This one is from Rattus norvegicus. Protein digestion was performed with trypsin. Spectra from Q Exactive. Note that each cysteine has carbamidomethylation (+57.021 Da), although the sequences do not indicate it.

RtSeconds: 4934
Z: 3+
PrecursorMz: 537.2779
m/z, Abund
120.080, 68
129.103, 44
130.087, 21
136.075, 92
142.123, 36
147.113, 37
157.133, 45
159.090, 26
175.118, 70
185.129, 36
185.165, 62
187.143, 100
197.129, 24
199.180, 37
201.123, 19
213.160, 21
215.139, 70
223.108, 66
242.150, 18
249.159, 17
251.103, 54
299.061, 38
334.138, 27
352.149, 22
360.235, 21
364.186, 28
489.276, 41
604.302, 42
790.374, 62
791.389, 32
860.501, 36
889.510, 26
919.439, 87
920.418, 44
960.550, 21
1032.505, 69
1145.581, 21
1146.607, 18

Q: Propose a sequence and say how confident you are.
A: ITSYLLEWDEGKR - 99%

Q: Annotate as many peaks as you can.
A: 187.143 a2; 136.075 immonium Y; 919.439 y7; 175.118 y1; 215.139 b2; 1032.505 y8; 223.108 int(SY-CO); 790.374 y6; 251.103 int(SY); 604.302 y5; 489.276 y4; 364.186 int(SYL); 334.138 int(TSY-H2O); 159.090 immonium W; 197.129 b2-H2O; 352.149 int(TSY); 1145.581 y9; 360.235 y3